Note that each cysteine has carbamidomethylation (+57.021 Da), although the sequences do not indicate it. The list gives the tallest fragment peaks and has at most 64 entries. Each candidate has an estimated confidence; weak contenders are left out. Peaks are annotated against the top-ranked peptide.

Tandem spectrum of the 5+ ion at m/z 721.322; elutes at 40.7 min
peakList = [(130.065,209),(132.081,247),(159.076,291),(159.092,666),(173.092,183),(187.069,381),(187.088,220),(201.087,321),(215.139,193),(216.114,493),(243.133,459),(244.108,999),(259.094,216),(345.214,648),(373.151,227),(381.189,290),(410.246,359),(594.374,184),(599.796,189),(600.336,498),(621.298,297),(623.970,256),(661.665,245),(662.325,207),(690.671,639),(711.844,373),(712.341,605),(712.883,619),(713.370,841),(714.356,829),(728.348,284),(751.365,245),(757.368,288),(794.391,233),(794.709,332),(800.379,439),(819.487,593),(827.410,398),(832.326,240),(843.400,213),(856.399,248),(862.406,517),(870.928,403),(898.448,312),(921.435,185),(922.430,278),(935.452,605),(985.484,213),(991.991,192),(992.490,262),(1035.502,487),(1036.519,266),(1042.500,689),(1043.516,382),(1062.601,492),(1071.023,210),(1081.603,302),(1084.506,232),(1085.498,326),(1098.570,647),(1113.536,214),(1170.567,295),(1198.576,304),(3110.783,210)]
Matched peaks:
ion	m/z
y_5	594.374
y_7 +PQ	819.487
y_7^2	410.246
y_16^2	870.928
y_17^2 +E	935.452
y_17^3	623.970
y_18^2 +L	991.991
y_18^3	661.665
y_19^2 +S	1035.502
y_19^3	690.671
y_20^2 +A	1071.023
y_20^3	714.356
y_21^3 +E	757.368
y_22^3 +E	800.379
y_23^3 +E	843.400
y_24^3 +G	862.406
b_2 +GW	244.108
b_3 +E	373.151
b_8	832.326
a_2	216.114
imm. W	159.092
y_18^2 13C	992.490
Possible peptides:
  GWEESGEGWGEEEASLETSDHEGSHAPQPRPPK 0.90
Chemical formula: C153H220N44O58; Monoisotopic mass: 3601.5618 Da; Backbone bonds with an ion: 14 of 32; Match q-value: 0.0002
Another precursor seems to contribute: KDHPFGFVAVPTK, charge 2, m/z 721.90; its peaks: y_3 345.214, b_3 381.189, y_10 1062.601, b_10 1098.570

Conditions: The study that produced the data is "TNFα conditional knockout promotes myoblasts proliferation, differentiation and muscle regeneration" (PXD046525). The specimen is from Mus musculus. Sample details: material: primary myoblasts; genotype: floxed control (Tnf flox); time: 2 days differentiation; extract: cytoplasmic protein fraction. Digestion protease: trypsin. How were the spectra acquired? On Orbitrap Exploris 480, using HCD.